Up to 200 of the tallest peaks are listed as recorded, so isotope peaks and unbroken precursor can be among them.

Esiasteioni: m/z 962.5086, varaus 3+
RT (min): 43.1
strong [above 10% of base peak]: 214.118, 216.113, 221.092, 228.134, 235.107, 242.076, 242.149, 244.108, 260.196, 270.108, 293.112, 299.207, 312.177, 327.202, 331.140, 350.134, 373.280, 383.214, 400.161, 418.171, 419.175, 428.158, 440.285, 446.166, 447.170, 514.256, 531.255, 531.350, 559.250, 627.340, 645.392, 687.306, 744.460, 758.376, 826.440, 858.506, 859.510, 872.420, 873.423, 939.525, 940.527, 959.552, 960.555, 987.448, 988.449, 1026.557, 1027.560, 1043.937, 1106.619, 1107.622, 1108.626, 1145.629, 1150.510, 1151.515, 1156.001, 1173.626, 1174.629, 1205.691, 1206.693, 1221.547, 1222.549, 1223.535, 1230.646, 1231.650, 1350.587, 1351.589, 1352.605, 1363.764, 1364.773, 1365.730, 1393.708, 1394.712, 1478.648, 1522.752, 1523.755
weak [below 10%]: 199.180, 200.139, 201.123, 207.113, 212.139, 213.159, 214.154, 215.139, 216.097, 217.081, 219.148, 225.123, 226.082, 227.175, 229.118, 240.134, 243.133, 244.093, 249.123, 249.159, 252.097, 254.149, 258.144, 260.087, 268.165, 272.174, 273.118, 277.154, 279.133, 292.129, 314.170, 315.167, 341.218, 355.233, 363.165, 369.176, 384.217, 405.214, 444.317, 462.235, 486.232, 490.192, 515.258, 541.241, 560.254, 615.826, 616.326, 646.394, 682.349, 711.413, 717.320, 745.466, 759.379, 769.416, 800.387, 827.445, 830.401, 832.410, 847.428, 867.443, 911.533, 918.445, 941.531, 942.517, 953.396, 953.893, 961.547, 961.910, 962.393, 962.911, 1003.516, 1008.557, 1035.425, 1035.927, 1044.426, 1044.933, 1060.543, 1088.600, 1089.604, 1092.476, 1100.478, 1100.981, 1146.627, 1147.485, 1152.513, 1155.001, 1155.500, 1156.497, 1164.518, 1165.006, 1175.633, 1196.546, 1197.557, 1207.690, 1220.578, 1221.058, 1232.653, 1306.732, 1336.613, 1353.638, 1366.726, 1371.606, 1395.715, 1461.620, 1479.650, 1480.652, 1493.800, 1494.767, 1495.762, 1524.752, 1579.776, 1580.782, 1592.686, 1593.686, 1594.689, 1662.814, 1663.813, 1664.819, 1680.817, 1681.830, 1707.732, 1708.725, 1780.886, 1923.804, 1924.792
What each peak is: 260.196 -> y(2) | 373.280 -> y(3) | 444.317 -> y(4) | 531.350 -> y(5) | 645.392 -> y(6) | 744.460 -> y(7) | 858.506 -> y(8) | 959.552 -> y(9) | 1106.619 -> y(10) | 1205.691 -> y(11) | 1306.732 -> y(12) | 1363.764 -> y(13) | 228.134 -> b(3) | 327.202 -> b(4) | 440.285 -> b(5) | 711.413 -> b(7) | 826.440 -> b(8) | 939.525 -> b(9) | 1026.557 -> b(10) | 1173.626 -> b(11) | 1230.646 -> b(12) | 615.826 -> b(12)++ | 1393.708 -> b(13) | 1522.752 -> b(14) | 1579.776 -> b(15) | 1680.817 -> b(16) | 942.517 -> y(9)-NH3 | 1088.600 -> y(10)-H2O | 405.214 -> b(8)-NH3++ | 1662.814 -> b(16)-H2O | 200.139 -> a(3) | 299.207 -> a(4) | 911.533 -> a(9) | 1145.629 -> a(11) | 240.134 -> internal GTV-H2O | 258.144 -> internal GTV | 273.118 -> internal NSA | 292.129 -> internal SFG | 315.167 -> internal TNV | 350.134 -> internal GYE | 363.165 -> internal FTN | 462.235 -> internal VFTN | 616.326 -> b(12)++ isotope | 646.394 -> y(6) isotope | 745.466 -> y(7) isotope | 827.445 -> b(8) isotope | 859.510 -> y(8) isotope | 940.527 -> b(9) isotope | 941.531 -> b(9) 2nd isotope | 960.555 -> y(9) isotope | 1027.560 -> b(10) isotope | 1089.604 -> y(10)-H2O isotope | 1107.622 -> y(10) isotope | 1108.626 -> y(10) 2nd isotope | 1146.627 -> a(11) isotope | 1174.629 -> b(11) isotope | 1175.633 -> b(11) 2nd isotope | 1206.693 -> y(11) isotope | 1207.690 -> y(11) 2nd isotope | 1231.650 -> b(12) isotope | 1232.653 -> b(12) 2nd isotope | 1364.773 -> y(13) isotope | 1394.712 -> b(13) isotope | 1395.715 -> b(13) 2nd isotope | 1523.755 -> b(14) isotope | 1524.752 -> b(14) 2nd isotope | 1580.782 -> b(15) isotope | 1663.813 -> b(16)-H2O isotope | 1664.819 -> b(16)-H2O 2nd isotope | 1681.830 -> b(16) isotope
Possible identities: {"AVGVIDRDISFGYEGTVFTNVNSALLK": 0.99}
Mods: none
Molecular formula: C130H205N33O41
Theoretical neutral mass: 2884.4971 Da
Mass error: +2.4 ppm
Matched intensity: 43%
Bond coverage: 22 of 26
Source protein: Pyruvate flavodoxin/ferredoxin oxidoreductase domain protein (Cthe_2796, A3DJ66)
Position in protein: 315-341
Taxon: Acetivibrio thermocellus
Neutral mass: 2884.504 Da
Stretches of unproven order: A1-G3, D6-R7, L26-K27

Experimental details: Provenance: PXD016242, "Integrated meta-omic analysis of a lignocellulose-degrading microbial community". The sample: organism: SEM1b microbial consortium (Ruminiclostridium thermocellum, Coprothermobacter proteolyticus, Methanothermobacter thermautotrophicus and others); material: cells from culture; medium: spruce cellulose medium; time: 18 h. The enzyme used for digestion was trypsin. Precursors were fragmented using HCD; instrument: Q Exactive.